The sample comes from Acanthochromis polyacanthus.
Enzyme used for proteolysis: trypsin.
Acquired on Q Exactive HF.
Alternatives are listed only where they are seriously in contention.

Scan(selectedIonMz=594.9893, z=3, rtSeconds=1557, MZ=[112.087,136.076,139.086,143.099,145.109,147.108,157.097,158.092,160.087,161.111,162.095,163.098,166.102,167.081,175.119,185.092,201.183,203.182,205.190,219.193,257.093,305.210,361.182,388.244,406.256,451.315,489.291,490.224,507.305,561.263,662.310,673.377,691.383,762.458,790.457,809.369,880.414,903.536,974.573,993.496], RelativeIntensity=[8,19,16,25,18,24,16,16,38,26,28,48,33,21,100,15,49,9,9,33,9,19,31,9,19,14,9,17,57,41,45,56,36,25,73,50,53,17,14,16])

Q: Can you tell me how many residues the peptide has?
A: Residue count: 14.

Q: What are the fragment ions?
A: immonium R-NH3 112.087 | int. PS-CO 157.097 | y1-NH3 158.092 | int. PS-H2O 167.081 | y1 175.119 | int. PS 185.092 | intact tag 305.210 | y3 361.182 | b1 406.256 | b2-H2O 489.291 | y4 490.224 | b2 507.305 | y5 561.263 | y6 662.310 | b4-H2O 673.377 | b4 691.383 | a5 762.458 | b5 790.457 | y7 809.369 | y8 880.414 | b6 903.536 | b7 974.573 | y9 993.496

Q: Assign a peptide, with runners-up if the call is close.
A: (itraq8)-TTPSVIAFTAEGER - 0.99

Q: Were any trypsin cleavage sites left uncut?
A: Count: 0.

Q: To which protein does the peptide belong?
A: Stress-70 protein, mitochondrial-like (A0A3Q1FJP5), residues 86 to 99.